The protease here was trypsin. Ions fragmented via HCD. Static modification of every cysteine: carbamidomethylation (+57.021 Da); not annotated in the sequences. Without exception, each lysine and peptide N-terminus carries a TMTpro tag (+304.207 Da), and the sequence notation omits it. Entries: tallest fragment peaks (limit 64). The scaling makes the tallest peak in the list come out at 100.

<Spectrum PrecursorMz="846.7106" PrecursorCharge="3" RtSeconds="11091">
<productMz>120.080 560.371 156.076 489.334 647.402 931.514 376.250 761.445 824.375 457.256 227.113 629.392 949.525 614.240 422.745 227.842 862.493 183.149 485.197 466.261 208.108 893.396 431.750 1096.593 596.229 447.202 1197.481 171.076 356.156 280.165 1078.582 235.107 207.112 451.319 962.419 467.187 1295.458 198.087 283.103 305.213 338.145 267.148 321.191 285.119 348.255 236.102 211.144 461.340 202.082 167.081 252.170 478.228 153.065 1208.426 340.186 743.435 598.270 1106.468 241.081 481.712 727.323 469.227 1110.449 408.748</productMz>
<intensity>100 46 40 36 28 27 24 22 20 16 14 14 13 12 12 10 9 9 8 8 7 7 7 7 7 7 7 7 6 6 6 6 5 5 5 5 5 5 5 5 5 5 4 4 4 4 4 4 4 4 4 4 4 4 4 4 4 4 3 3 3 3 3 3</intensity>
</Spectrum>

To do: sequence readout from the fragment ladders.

The precursor m/z of 846.7106 at charge 3+ translates to a neutral mass of 2537.110 Da.

y-ion ladder, read starting at the C-terminus, from H2O plus a proton (19.018):
y1 156.076: +137.058 = H
y2 227.113: +71.037 = A
y3 356.156: +129.043 = E
y4 485.197: +129.041 = E
y5 614.240: +129.043 = E
y6 727.323: +113.083 = L/I
y7 824.375: +97.052 = P
y? 1208.426: +384.051 = a gap of unknown composition
y? 1295.458: +87.032 = S
Gap between the last y ion and the whole peptide (MH+): 1242.66 = a gap of unknown composition

b ions, from the N-terminus, starting at a proton (1.007):
b1 376.250: +375.243 = A with the terminal +304.21
b2 489.334: +113.084 = L/I
b3 560.371: +71.037 = A
b4 647.402: +87.031 = S
b5 761.445: +114.043 = N
b6 862.493: +101.048 = T
b7 949.525: +87.032 = S
b8 1096.593: +147.068 = F

Joining the ladders at b 1096.593 and y 1295.458: 147.07 = F

That gives ALASNTSFFS[384.051 Da]PLEEEAH; these steps do not settle the rest. Each L may be isoleucine.

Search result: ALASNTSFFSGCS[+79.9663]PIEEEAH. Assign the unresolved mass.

- GC[+57.0215]S[+79.9663]: calculated 384.050, observed 384.051
Peptide mass: 2537.111 Da (calculated).

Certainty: 99%
Peak assignments:
156.076 → y1
227.113 → y2
356.156 → y3
485.197 → y4
614.240 → y5
727.323 → y6
824.375 → y7
1208.426 → y10
1295.458 → y11
376.250 → b1
489.334 → b2
560.371 → b3
647.402 → b4
761.445 → b5
862.493 → b6
949.525 → b7
1096.593 → b8
338.145 → y3-H2O
467.187 → y4-H2O
596.229 → y5-H2O
893.396 → y8-H3PO4
447.202 → y8-H3PO4++
1110.449 → y10-H3PO4
1197.481 → y11-H3PO4
629.392 → b4-H2O
743.435 → b5-H2O
931.514 → b7-H2O
1078.582 → b8-H2O
348.255 → a1
461.340 → a2
183.149 → internal-PI-CO
202.082 → internal-SN
207.112 → internal-SF-CO
211.144 → internal-PI
235.107 → internal-SF
340.186 → internal-PIE
469.227 → internal-PIEE
598.270 → internal-PIEEE
120.080 → imm F
305.213 → whole tag